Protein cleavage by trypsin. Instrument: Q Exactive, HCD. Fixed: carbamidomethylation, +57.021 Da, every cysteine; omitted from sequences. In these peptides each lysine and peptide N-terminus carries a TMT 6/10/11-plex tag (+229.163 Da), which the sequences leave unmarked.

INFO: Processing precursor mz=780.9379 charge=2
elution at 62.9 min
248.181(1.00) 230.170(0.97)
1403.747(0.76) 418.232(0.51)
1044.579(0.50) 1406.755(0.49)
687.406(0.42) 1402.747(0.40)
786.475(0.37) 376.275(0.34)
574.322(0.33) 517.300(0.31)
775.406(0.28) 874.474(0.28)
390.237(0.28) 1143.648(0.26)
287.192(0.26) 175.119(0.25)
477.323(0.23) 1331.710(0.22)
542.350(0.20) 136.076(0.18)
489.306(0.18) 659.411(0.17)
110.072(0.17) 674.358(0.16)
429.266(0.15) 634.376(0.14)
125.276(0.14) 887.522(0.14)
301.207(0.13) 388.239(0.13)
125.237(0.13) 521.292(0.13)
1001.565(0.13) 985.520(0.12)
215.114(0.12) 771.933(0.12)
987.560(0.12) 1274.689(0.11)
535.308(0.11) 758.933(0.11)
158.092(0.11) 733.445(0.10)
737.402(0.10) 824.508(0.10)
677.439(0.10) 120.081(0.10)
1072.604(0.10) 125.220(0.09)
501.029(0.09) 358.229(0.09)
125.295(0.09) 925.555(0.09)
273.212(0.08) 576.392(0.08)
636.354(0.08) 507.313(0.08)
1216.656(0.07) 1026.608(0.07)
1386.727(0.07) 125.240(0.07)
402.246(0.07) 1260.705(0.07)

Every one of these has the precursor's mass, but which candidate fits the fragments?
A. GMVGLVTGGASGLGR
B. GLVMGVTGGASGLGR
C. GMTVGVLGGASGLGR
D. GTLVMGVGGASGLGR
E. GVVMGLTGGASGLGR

Answer: A

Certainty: 99%
Explained peaks: 175.12 is y1 | 402.25 is y4 | 674.36 is y8 | 775.41 is y9 | 874.47 is y10 | 987.56 is y11 | 1044.58 is y12 | 1143.65 is y13 | 1274.69 is y14 | 287.19 is b1 | 418.23 is b2 | 517.30 is b3 | 574.32 is b4 | 687.41 is b5 | 786.48 is b6 | 887.52 is b7 | 1001.57 is b9 | 1072.60 is b10 | 1216.66 is b12 | 158.09 is y1-17 | 215.11 is y2-17 | 390.24 is a2 | 489.31 is a3 | 659.41 is a5 | 771.93 is p-18^2+ | 230.17 is intact tag